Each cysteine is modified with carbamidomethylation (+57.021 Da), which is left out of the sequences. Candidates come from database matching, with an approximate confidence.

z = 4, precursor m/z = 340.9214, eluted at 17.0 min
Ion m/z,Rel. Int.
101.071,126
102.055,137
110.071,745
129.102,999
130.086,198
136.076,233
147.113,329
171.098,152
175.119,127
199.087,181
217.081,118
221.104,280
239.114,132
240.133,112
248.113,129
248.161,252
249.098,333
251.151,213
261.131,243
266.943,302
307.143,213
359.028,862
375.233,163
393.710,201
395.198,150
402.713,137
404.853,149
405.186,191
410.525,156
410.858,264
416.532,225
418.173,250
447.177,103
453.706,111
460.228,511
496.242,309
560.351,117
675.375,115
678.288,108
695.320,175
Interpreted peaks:
m/z 147.113: y1 +K
m/z 307.143: y2 +C
m/z 695.320: y5 +PYQ
m/z 416.532: y10+++
m/z 251.151: b2 +LH
m/z 129.102: y1-H2O
m/z 130.086: y1-NH3
m/z 418.173: y3-NH3
m/z 678.288: y5-NH3
m/z 101.071: Imm-Q
m/z 102.055: Imm-E
m/z 110.071: Imm-H
m/z 136.076: Imm-Y
Best hit: LHTGEKPYQCK, 80%; else IHTGEKPYQCK, 20%

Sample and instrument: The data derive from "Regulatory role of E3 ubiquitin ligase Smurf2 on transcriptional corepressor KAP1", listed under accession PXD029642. Sampled organism(s): Homo sapiens. Sample details: strain: HEK293T; material: cells; genotype: FLAG-KAP1 overexpression. Proteolysis: trypsin. The instrument was Q Exactive, and the fragmentation method was HCD.